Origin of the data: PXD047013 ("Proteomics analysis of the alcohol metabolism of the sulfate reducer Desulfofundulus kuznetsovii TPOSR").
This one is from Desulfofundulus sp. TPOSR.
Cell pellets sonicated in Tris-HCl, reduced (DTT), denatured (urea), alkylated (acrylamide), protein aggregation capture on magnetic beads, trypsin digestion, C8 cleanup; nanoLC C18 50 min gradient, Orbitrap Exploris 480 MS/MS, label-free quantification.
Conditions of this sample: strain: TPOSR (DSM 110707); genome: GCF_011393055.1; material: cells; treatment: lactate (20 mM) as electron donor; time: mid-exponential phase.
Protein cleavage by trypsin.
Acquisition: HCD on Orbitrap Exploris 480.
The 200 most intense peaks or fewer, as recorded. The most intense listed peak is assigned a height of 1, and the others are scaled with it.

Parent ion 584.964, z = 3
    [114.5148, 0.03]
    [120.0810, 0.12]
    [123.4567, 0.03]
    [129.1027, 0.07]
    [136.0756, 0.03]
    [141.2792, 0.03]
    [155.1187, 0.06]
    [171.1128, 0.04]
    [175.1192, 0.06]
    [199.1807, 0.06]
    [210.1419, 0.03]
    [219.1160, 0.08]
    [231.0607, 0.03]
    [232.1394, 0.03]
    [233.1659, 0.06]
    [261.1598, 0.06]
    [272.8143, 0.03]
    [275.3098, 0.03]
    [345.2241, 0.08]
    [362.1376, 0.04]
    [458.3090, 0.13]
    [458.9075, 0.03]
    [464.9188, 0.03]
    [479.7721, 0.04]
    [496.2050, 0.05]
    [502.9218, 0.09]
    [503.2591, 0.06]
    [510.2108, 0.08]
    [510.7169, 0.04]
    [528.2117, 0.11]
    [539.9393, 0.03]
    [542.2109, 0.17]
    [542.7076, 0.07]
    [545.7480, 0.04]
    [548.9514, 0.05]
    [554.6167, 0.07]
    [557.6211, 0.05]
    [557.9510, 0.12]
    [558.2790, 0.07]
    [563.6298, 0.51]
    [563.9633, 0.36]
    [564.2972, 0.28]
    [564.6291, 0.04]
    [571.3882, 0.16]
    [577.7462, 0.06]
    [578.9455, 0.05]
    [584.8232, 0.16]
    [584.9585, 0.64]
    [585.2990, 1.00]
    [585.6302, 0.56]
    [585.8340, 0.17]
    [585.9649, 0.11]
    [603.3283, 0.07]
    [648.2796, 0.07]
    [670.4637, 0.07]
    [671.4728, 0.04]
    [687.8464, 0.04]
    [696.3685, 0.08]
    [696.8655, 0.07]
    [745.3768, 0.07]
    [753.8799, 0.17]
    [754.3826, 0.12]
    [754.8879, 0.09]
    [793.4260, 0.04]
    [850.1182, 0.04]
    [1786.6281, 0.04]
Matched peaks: {"175.12": "y1 +R", "232.14": "y2 +G", "345.22": "y3 +L", "458.31": "y4 +I", "571.39": "y5 +L", "670.46": "y6 +V", "603.33": "y11++", "696.37": "y12++ +W", "753.88": "y13++ +D", "502.92": "y13+++", "362.14": "b3 +M(+15.99)VD", "687.85": "y12-NH3++", "745.38": "y13-NH3++", "219.12": "a2", "563.63": "prec-CH4SO+++", "578.95": "prec-H2O+++", "584.96": "prec+++", "503.26": "y13+++ isotope", "563.96": "prec-CH4SO+++ isotope", "564.30": "prec-CH4SO+++ 2nd isotope", "564.63": "prec-CH4SO+++ 3rd isotope", "671.47": "y6 isotope", "696.87": "y12++ isotope", "754.38": "y13++ isotope", "754.89": "y13++ 2nd isotope"}
Candidates, best first:
1) M(+15.99)VDWTIPGEVLILGR with a calcium ion in place of two protons (+37.947 Da) (unlocalised), 85%